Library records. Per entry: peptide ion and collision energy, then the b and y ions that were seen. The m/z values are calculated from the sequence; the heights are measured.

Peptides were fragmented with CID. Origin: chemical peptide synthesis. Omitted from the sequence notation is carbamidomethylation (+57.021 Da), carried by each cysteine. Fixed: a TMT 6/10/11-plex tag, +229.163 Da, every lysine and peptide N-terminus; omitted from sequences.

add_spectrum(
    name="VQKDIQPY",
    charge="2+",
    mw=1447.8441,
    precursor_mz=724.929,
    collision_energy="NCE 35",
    data={279.134: (6.0, "y2"), 329.239: (2.0, "b1"), 457.297: (1.0, "b2"), 465.295: (42.0, "b4++"), 521.837: (16.0, "b5++"), 585.866: (100.0, "b6++"), 634.392: (5.0, "b7++"), 635.304: (2.0, "y5"), 929.582: (6.0, "b4"), 992.561: (1.0, "y6"), 1042.666: (6.0, "b5"), 1120.620: (3.0, "y7"), 1170.725: (12.0, "b6")}
)

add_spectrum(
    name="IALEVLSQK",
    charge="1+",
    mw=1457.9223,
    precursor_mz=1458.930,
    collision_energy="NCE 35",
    data={414.291: (7.0, "b2"), 504.334: (11.0, "y2"), 527.375: (19.0, "b3"), 591.366: (44.0, "y3"), 656.418: (93.0, "b4"), 704.450: (36.0, "y4"), 755.486: (96.0, "b5"), 803.519: (36.0, "y5"), 868.570: (100.0, "b6"), 932.561: (19.0, "y6"), 955.603: (37.0, "b7"), 1045.646: (24.0, "y7"), 1083.661: (33.0, "b8"), 1116.683: (62.0, "y8")}
)

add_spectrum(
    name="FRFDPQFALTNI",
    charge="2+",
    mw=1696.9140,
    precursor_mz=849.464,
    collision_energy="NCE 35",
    data={347.193: (1.0, "y3"), 510.777: (2.0, "b6++"), 533.340: (2.0, "b2"), 584.311: (5.0, "b7++"), 619.830: (23.0, "b8++"), 676.372: (27.0, "b9++"), 678.382: (2.0, "y6"), 726.896: (23.0, "b10++"), 783.917: (68.0, "b11++"), 795.435: (100.0, "b4"), 903.493: (31.0, "y8"), 1020.546: (4.0, "b6"), 1167.615: (5.0, "b7"), 1238.652: (7.0, "b8"), 1351.736: (8.0, "b9"), 1452.784: (2.0, "b10")}
)

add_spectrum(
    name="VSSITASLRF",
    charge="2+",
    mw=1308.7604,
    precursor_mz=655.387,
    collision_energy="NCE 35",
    data={322.187: (3.0, "y2"), 329.239: (22.0, "b1"), 416.271: (9.0, "b2"), 435.271: (4.0, "y3"), 503.303: (13.0, "b3"), 522.303: (5.0, "y4"), 572.848: (100.0, "b9++"), 593.341: (8.0, "y5"), 616.387: (22.0, "b4"), 694.388: (14.0, "y6"), 717.434: (20.0, "b5"), 788.472: (21.0, "b6"), 807.472: (10.0, "y7"), 875.504: (27.0, "b7"), 894.504: (15.0, "y8"), 981.536: (74.0, "y9"), 988.588: (6.0, "b8")}
)

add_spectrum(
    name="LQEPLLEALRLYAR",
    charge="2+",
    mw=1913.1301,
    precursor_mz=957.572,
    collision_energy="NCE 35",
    data={343.254: (22.2, "b1"), 409.219: (2.8, "y3"), 471.313: (36.1, "b2"), 522.303: (13.9, "y4"), 600.355: (100.0, "b3"), 657.898: (41.7, "y11++"), 678.405: (2.8, "y5"), 697.408: (16.7, "b4"), 722.420: (5.6, "y12++"), 753.466: (5.6, "b11++"), 786.449: (5.6, "y13++"), 791.489: (2.8, "y6"), 810.492: (22.2, "b5"), 834.998: (27.8, "b12++"), 862.526: (47.2, "y7"), 870.516: (30.6, "b13++"), 923.576: (22.2, "b6"), 991.568: (5.6, "y8"), 1052.619: (55.6, "b7"), 1104.652: (5.6, "y9"), 1123.656: (13.9, "b8"), 1236.740: (11.1, "b9"), 1314.789: (88.9, "y11"), 1392.841: (13.9, "b10"), 1443.832: (5.6, "y12"), 1571.890: (8.3, "y13"), 1668.989: (5.6, "b12"), 1740.026: (33.3, "b13")}
)

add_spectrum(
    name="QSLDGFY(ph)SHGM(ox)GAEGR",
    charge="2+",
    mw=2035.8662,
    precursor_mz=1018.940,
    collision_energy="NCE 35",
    data={358.229: (5.0, "b1"), 361.183: (2.0, "y3"), 432.220: (2.0, "y4"), 445.261: (4.0, "b2"), 489.242: (3.0, "y5"), 558.345: (6.0, "b3"), 636.277: (2.0, "y6"), 654.247: (2.0, "y11++"), 672.795: (5.0, "b9++"), 673.372: (100.0, "b4"), 693.298: (6.0, "y7"), 701.306: (5.0, "b10++"), 730.393: (4.0, "b5"), 774.823: (2.0, "b11++"), 830.357: (5.0, "y8"), 840.330: (2.0, "y15++"), 877.462: (6.0, "b6"), 903.374: (3.0, "b14++"), 917.389: (8.0, "y9"), 931.885: (3.0, "b15++"), 1120.491: (4.0, "b7"), 1160.419: (4.0, "y10"), 1207.523: (2.0, "b8"), 1307.487: (2.0, "y11"), 1344.582: (5.0, "b9"), 1364.509: (60.0, "y12"), 1401.604: (2.0, "b10"), 1479.536: (5.0, "y13"), 1548.639: (2.0, "b11"), 1592.620: (2.0, "y14"), 1676.698: (1.0, "b13"), 1679.652: (4.0, "y15"), 1805.740: (4.0, "b14"), 1862.762: (2.0, "b15")}
)